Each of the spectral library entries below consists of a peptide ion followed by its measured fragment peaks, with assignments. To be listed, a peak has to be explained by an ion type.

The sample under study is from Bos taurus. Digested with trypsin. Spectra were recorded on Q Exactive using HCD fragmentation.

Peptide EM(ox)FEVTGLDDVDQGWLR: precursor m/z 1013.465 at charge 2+
173.1272=0.028[internal-VT-28] 175.1194=0.127[y1] 201.1233=0.064[internal-VT] 213.0869=0.072[b2-64] 259.0745=0.285[b2-18] 277.0849=0.217[b2] 277.1184=0.343[internal-FE] 288.2018=0.114[y2] 376.1868=0.087[internal-FEV] 406.1422=0.333[b3-18]
424.1518=0.117[b3] 474.2847=0.028[y3] 489.1955=0.031[b4-64] 523.2219=0.049[internal-M(ox)FEV] 525.2053=0.036[a4] 531.3036=0.134[y4] 535.1859=0.315[b4-18] 553.1930=0.146[b4] 634.2573=0.065[b5-18] 642.3307=0.032[y5-17]
652.2656=0.055[b5] 659.3607=0.256[y5] 735.3031=0.095[b6-18] 774.3955=0.164[y6] 792.3249=0.036[b7-18] 873.4551=0.141[y7] 875.4102=0.033[y15^2] 923.4354=0.033[b8] 988.4903=0.202[y8] 1103.5155=0.458[y9]
1216.6047=0.167[y10] 1273.6169=0.714[y11] 1356.6544=0.070[y12-18] 1374.6636=1.000[y12] 1473.7401=0.324[y13] 1602.7733=0.086[y14] 1749.8430=0.151[y15]
Estimated confidence: 0.99

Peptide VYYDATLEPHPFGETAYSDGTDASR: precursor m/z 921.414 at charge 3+
175.1176=0.046[y1] 235.1182=0.249[internal-PH] 235.1437=1.000[a2] 251.1019=0.049[internal-YS] 263.1388=0.619[b2] 279.0977=0.212[internal-YD] 299.1380=0.073[internal-YY-28] 327.1325=0.042[internal-YY] 333.1886=0.134[y3] 350.1355=0.057[internal-YDA]
426.1984=0.045[b3] 442.1609=0.107[internal-YYD] 513.1986=0.056[internal-YYDA] 541.2269=0.059[b4] 606.2852=0.262[y6] 612.2663=0.039[b5] 695.3033=0.044[b6-18] 721.3116=0.097[y7] 787.3431=0.138[y15^2] 808.3436=0.214[y8]
846.8612=0.087[y16-18^2] 855.8690=0.093[y16^2] 904.3972=0.644[y17^2] 959.9139=0.138[y18-18^2] 968.9114=0.099[y18^2] 971.4122=0.169[y9] 1025.4604=0.233[y19^2] 1042.4371=0.051[y10] 1075.9843=0.383[y20^2] 1102.5084=0.044[y21-18^2]
1111.5044=0.390[y21^2] 1143.4926=0.073[y11] 1160.0110=0.066[y22-18^2] 1169.0226=0.389[y22^2] 1241.5458=0.112[y23-18^2] 1250.5436=0.774[y23^2] 1329.5662=0.086[y13] 1332.0720=0.076[y24^2] 1476.6183=0.040[y14] 1573.6809=0.449[y15]
Estimated confidence: 0.99